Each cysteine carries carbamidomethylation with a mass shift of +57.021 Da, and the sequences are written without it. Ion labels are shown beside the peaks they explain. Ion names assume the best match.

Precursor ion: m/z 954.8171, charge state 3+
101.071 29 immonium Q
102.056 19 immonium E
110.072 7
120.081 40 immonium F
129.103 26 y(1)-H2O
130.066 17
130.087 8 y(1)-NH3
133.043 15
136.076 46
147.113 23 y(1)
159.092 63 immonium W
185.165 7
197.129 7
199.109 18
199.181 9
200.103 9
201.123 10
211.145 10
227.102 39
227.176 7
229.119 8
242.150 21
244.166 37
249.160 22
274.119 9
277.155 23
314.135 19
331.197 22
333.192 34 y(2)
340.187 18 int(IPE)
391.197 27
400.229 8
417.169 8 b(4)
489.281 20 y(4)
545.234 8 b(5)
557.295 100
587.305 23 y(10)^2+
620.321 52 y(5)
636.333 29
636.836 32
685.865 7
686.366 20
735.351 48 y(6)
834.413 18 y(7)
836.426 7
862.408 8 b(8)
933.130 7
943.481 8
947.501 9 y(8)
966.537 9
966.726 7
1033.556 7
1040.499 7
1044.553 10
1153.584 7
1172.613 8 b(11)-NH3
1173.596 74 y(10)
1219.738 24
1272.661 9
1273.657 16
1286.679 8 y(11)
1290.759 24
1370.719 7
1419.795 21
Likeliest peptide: SSQNQFGILTLSWNIPELVN(deam)MGVWK
Assignment confidence: 99%
PTMs: deamidation on N20
Molecular formula: C131H200N32O38S
Bonds covered: 12 of 24
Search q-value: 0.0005
From protein: Complement C3 (C3, Q2UVX4)
Position in protein: 180-204
Measured neutral mass: 2861.429 Da

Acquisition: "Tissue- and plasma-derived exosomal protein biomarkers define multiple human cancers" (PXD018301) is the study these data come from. Species in the dataset: Homo sapiens and Mus musculus. Experimental condition: material: exosomes from cell culture supernatant; extract: sequential ultracentrifugation, tryptic digest. Digestion: trypsin. Method used for fragmentation: HCD.